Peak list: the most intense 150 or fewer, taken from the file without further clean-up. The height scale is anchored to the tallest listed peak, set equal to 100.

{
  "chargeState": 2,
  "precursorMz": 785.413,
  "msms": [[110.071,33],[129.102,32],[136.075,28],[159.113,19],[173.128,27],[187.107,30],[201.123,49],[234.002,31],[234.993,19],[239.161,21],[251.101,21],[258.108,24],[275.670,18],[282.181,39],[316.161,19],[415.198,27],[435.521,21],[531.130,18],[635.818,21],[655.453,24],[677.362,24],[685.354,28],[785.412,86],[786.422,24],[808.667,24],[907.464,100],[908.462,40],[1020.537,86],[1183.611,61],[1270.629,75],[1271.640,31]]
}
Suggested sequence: LSVSYITEEC(+57.02)LKK, firm, 99%
PTMs: carbamidomethylation on C10
Formula: C69H116N16O23S
Theoretical neutral mass: 1568.8120 Da
Matched intensity: 54%
Bond coverage: 4 of 12
Protein's organism: Homo sapiens
Precursor neutral mass: 1568.811 Da
Ion assignments: y1-H2O 129.10; immonium Y 136.08; internal SV-CO 159.11; a2 173.13; internal SV 187.11; b2 201.12; internal SY 251.10; b3-H2O 282.18; y10++ 635.82; y5 677.36; y11++ 685.35; prec++ 785.41; y8 1020.54; y10 1270.63; y10 iso1 1271.64

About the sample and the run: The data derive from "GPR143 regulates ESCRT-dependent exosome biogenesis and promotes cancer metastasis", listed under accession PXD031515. The origin of the sample is Homo sapiens. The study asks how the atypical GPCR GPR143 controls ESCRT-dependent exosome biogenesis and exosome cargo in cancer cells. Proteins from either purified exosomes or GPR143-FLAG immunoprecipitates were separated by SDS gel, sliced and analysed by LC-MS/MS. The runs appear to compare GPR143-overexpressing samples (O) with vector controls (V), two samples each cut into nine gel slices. MS used: Q Exactive.